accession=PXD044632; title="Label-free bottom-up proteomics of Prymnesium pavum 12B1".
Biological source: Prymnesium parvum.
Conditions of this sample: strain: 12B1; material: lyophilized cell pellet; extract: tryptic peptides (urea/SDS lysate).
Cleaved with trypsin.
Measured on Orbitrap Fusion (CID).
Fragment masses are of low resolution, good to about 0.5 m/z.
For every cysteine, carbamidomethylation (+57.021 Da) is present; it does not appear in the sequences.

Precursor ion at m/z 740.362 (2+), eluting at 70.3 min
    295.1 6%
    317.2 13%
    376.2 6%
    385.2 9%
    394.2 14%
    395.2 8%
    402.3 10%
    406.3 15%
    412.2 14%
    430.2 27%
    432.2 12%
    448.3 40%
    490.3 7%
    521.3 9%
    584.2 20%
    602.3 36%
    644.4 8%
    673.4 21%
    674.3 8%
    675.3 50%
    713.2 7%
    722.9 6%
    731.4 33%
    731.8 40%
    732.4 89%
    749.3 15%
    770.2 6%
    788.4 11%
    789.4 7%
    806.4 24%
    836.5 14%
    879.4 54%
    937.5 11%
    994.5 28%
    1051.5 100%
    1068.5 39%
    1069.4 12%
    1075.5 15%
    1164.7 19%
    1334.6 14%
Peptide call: NPTVMTYGALEQR (98%)
Modifications: none
Theoretical neutral mass: 1478.7188 Da
Matched intensity: 36%
Cleavages seen: 6 of 12
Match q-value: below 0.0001
Organism: Prymnesium parvum
Residues the ladder does not order: N1-T3, G8-L10, E11-R13
Peaks accounted for:
    295.1 6% = b3-H2O
    317.2 13% = ?
    376.2 6% = ?
    385.2 9% = ?
    394.2 14% = b4-H2O
    395.2 8% = ?
    402.3 10% = ?
    406.3 15% = ?
    412.2 14% = b4
    430.2 27% = ?
    432.2 12% = y3
    448.3 40% = ?
    490.3 7% = ?
    521.3 9% = ?
    584.2 20% = y10++
    602.3 36% = ?
    644.4 8% = b6
    673.4 21% = y6
    674.3 8% = y6 M+1
    675.3 50% = ?
    713.2 7% = ?
    722.9 6% = ?
    731.4 33% = ?
    731.8 40% = precursor-H2O++
    732.4 89% = ?
    749.3 15% = ?
    770.2 6% = ?
    788.4 11% = ?
    789.4 7% = ?
    806.4 24% = ?
    836.5 14% = y7
    879.4 54% = ?
    937.5 11% = y8
    994.5 28% = ?
    1051.5 100% = y9-NH3
    1068.5 39% = y9
    1069.4 12% = y9 M+1
    1075.5 15% = ?
    1164.7 19% = ?
    1334.6 14% = ?